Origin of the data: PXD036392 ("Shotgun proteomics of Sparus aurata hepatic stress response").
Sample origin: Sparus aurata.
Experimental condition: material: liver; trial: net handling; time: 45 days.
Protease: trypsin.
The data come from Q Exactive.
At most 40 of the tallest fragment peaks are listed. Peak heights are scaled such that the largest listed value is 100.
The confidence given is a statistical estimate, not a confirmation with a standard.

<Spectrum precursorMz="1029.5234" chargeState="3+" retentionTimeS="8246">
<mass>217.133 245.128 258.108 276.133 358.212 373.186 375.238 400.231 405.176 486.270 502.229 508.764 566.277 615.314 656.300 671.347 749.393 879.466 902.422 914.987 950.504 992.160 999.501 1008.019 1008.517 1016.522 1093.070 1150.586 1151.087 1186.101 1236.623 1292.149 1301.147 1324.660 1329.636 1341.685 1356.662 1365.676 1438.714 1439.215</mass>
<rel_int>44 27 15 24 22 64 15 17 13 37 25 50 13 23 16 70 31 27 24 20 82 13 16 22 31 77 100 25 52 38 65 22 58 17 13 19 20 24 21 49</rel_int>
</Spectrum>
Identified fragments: 400.231: y4; 1016.522: y10; 508.764: y10^2; 566.277: y11^2 +D; 1341.685: y13 +PI; 671.347: y13^2; 749.393: y15^2 +GV; 879.466: y17^2 +FI; 914.987: y18^2 +A; 950.504: y19^2 +A; 1008.019: y20^2 +D; 1093.070: y22^2 +GL; 1150.586: y23^2 +D; 1186.101: y24^2 +A; 1236.623: y25^2 +T; 1301.147: y26^2 +E; 1438.714: y28^2 +FQ; 358.212: b3 +LPF; 486.270: b4 +Q; 615.314: b5 +E; 902.422: b8 +TAD; 1329.636: b13; 999.501: y10-NH3; 1324.660: y13-NH3; 1292.149: y26-H2O^2; 1356.662: y27-NH3^2; 217.133: internal-PF-CO; 245.128: internal-PF; 258.108: internal-QE; 276.133: internal-FQ; 373.186: internal-PFQ; 405.176: internal-FQE; 502.229: internal-PFQE; 1008.517: y20^2+i; 1151.087: y23^2+i; 1439.215: y28^2+i
Possible sequences: {"LPFQETADGLDAAFIGVPIDTGTSNRPGAR": "99%"}
Modified residues: none | Theoretical neutral mass: 3085.5469 Da | Source protein: Agmatinase (putative) (AGMAT, A0A671TGI2) | Observed mass: 3085.548 Da | Residues whose order the peaks leave open: L1-P2, G9-L10, F14-I15, G16-V17, P18-I19, T21-R26, P27-R30